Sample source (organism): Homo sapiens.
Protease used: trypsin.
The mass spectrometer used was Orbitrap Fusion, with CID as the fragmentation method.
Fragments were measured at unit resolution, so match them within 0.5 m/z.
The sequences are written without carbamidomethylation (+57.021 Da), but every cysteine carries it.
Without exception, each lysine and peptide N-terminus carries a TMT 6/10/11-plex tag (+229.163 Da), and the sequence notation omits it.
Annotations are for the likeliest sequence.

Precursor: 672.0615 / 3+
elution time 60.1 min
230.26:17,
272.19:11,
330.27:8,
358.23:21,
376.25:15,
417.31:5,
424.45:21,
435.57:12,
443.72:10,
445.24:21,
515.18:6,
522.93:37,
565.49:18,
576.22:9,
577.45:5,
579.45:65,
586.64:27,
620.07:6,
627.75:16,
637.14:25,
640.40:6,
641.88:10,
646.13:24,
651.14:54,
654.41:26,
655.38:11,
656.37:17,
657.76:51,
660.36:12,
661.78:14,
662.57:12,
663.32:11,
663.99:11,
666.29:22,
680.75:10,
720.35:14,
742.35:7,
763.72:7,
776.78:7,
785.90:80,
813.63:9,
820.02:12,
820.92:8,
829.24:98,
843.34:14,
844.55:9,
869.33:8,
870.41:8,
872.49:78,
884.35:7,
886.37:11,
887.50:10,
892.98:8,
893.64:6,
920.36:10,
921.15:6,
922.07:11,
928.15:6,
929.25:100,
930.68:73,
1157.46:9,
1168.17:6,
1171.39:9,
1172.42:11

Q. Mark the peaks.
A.
829.24,y(14)^2
785.90,y(13)^2
586.64,y(9)^2
637.14,y(10)^2
666.29,prec-H2O^3
445.24,b(2)
358.23,b(1)
376.25,y(1)
843.34,b(6)
820.02,b(14)^2 or y(14)-H2O^2
886.37,y(6)
680.75,y(11)^2
641.88,b(11)^2
443.72,y(6)^2
330.27,a(1)
742.35,b(5)
417.31,a(2)

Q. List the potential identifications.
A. QSPISTPTSPGSLRK (secure)

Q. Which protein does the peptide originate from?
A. Neuronal migration protein doublecortin (DCX, O43602), residues 331 to 345.

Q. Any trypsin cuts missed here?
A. Missed after R14; count 1.